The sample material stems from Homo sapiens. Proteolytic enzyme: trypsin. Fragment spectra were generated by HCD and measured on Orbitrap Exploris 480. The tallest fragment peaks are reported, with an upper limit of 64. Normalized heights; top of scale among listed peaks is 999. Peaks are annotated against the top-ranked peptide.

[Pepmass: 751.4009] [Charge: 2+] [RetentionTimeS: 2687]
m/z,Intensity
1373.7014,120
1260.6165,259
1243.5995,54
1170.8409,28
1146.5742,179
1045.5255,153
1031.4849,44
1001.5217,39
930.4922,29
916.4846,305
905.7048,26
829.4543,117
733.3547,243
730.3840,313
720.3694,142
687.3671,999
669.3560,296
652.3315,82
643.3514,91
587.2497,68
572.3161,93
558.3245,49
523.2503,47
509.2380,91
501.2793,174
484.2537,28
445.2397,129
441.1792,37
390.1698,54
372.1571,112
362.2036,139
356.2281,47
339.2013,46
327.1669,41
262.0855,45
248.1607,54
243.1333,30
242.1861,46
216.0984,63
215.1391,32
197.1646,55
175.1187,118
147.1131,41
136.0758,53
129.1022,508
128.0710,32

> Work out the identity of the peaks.
* 175.1187 = y1
* 501.2793 = y5
* 572.3161 = y6
* 643.3514 = y7
* 730.3840 = y8
* 829.4543 = y9
* 916.4846 = y10
* 1045.5255 = y11
* 1146.5742 = y12
* 1260.6165 = y13
* 1373.7014 = y14
* 242.1861 = b2
* 356.2281 = b3
* 930.4922 = b9
* 1001.5217 = b10
* 484.2537 = y5-NH3
* 1243.5995 = y13-NH3
* 339.2013 = b3-NH3
* 216.0984 = int. NT
* 327.1669 = int. SAAP

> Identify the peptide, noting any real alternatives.
1. KLNTESVSAAPSAAR (prob. 99%)

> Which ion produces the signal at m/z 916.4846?
m/z: 916.4846 | Ion: y10 | Description: the last 10 residues (SVSAAPSAAR), charge 1+

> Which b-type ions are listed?
b2, b3, b9 and b10.